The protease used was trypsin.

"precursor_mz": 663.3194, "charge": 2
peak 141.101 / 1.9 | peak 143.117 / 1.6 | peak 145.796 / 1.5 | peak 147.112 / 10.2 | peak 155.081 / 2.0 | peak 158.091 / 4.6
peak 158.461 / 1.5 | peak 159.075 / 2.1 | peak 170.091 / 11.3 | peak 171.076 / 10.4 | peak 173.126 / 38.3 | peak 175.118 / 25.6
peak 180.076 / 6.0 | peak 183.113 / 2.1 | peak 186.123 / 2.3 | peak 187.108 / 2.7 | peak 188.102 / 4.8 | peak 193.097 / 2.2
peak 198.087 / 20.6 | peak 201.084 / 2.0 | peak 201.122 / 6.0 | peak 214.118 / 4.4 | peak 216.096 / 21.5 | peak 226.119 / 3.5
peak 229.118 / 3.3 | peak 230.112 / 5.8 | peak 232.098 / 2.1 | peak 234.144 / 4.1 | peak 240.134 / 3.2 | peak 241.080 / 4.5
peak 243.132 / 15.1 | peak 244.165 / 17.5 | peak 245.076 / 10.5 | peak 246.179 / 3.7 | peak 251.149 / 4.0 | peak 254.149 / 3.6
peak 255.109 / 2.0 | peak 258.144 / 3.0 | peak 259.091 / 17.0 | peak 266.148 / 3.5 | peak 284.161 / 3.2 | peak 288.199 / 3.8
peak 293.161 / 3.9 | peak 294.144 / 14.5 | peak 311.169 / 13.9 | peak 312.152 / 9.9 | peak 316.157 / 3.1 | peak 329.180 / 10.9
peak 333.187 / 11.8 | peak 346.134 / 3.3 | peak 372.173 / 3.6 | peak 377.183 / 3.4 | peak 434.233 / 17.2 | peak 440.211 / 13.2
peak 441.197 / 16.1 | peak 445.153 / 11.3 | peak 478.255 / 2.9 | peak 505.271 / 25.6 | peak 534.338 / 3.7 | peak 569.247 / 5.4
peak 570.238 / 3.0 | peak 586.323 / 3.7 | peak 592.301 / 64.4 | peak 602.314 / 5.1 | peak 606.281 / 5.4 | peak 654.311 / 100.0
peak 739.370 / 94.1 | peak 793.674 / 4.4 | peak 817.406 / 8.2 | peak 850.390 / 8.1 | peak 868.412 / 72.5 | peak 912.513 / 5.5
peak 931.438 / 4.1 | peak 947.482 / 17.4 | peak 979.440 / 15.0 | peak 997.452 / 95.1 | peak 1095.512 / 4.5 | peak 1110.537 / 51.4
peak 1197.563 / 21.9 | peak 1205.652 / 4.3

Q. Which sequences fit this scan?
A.
  QSIEEFSATGTR (confidence 0.99)

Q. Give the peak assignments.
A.
| m/z | ion |
|---|---|
| 158.09 | y1-NH3 |
| 159.08 | internal SA |
| 173.13 | internal SI-CO |
| 175.12 | y1 |
| 183.11 | internal SI-H2O |
| 188.10 | a2 |
| 198.09 | b2-H2O |
| 201.12 | internal SI |
| 216.10 | b2 |
| 230.11 | internal ATG |
| 241.08 | internal EE-H2O |
| 243.13 | internal IE |
| 259.09 | internal EE |
| 311.17 | b3-H2O |
| 312.15 | b3-NH3 |
| 316.16 | y3-NH3 |
| 329.18 | b3 |
| 333.19 | y3 |
| 372.17 | internal IEE |
| 434.23 | y4 |
| 440.21 | b4-H2O |
| 441.20 | b4-NH3 |
| 505.27 | y5 |
| 570.24 | b5-NH3 |
| 592.30 | y6 |
| 654.31 | precursor-H2O^2 |
| 739.37 | y7 |
| 868.41 | y8 |
| 979.44 | y9-H2O |
| 997.45 | y9 |
| 1110.54 | y10 |
| 1197.56 | y11 |